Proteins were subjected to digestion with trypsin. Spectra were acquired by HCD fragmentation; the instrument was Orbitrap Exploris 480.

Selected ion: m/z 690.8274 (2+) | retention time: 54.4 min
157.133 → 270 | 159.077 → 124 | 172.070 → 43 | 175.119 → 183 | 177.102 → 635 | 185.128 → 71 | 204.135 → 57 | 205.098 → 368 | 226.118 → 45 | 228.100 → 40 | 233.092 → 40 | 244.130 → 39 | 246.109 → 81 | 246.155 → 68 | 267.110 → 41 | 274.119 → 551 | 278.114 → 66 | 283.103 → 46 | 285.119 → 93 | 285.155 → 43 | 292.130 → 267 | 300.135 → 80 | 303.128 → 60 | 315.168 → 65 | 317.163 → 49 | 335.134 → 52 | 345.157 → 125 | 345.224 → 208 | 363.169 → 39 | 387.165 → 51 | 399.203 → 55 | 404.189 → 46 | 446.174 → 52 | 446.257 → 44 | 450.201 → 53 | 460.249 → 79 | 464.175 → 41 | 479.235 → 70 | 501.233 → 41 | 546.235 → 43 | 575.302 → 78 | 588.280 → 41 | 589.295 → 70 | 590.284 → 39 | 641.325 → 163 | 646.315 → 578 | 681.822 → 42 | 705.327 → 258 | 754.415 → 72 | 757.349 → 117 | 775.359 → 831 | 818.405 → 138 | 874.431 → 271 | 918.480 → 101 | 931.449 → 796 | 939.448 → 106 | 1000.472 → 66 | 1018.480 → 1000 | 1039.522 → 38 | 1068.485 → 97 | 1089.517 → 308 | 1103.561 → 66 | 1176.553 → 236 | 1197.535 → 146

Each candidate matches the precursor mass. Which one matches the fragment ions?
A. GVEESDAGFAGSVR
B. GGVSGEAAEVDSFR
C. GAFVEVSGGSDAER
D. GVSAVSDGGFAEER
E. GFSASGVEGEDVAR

Candidate E: GFSASGVEGEDVAR.

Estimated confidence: 0.90
What each peak is: y1 = 175.12 | y2 = 246.16 | y3 = 345.22 | y4 = 460.25 | y5 = 589.30 | y6 = 646.32 | y7 = 775.36 | y8 = 874.43 | y9 = 931.45 | y10 = 1018.48 | y11 = 1089.52 | y12 = 1176.55 | b2 = 205.10 | b3 = 292.13 | b4 = 363.17 | b5 = 450.20 | y7-H2O = 757.35 | y10-H2O = 1000.47 | y10-NH3(2+) = 501.23 | b3-H2O = 274.12 | b4-H2O = 345.16 | b7-H2O = 588.28 | a2 = 177.10 | precursor-H2O(2+) = 681.82 | int. SA = 159.08 | int. SGV-H2O = 226.12 | int. SAS-H2O = 228.10 | int. SGV = 244.13 | int. SAS = 246.11 | int. SASG = 303.13 | int. ASGV = 315.17